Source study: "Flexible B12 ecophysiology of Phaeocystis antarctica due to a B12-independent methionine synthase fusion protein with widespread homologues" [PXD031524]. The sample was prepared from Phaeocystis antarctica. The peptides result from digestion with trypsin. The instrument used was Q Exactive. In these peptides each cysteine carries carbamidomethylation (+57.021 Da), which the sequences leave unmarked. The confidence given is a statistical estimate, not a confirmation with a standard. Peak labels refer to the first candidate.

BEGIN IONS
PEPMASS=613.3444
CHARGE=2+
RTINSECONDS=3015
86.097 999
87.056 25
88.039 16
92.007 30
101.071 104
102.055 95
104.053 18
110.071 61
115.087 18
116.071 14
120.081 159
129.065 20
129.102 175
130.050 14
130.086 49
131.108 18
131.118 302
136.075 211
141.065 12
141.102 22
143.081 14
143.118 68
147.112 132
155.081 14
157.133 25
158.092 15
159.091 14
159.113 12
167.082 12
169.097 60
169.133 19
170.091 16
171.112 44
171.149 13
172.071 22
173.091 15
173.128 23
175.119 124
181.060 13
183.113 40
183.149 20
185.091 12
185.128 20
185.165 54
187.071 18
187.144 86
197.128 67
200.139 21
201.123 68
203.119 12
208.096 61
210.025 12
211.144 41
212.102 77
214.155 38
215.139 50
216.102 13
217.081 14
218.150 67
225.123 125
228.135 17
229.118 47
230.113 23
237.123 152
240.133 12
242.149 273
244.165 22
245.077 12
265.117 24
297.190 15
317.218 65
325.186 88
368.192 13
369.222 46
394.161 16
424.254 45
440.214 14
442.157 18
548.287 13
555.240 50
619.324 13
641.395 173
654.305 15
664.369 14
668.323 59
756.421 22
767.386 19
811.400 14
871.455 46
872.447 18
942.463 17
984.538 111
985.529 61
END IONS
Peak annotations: y1 = 147.112; y2 = 218.150; y3 = 317.218; y6 = 641.395; y7 = 756.421; y8 = 871.455; y9 = 984.538; b2 = 242.149; y1-H2O = 129.102; y1-NH3 = 130.086; y2-H2O = 200.139; y2-NH3 = 201.123; y10-NH3²⁺ = 548.287; b2-NH3 = 225.123; a2 = 214.155; int(PNI) = 325.186; int(PNIV) = 424.254; int(DPNI) = 440.214; int(DDPN) = 442.157; Imm-L/I = 86.097; Imm-N = 87.056; Imm-D = 88.039; Imm-Q = 101.071
Proposed peptide: LQLDDPNIVAK - near certain, 99%
Modifications: none; Formula: C54H92N14O18; Theoretical neutral mass: 1224.6714 Da; Precursor error: +2.3 ppm; Measured neutral mass: 1224.674 Da; Residues whose order the peaks leave open: L1-Q2, P6-I8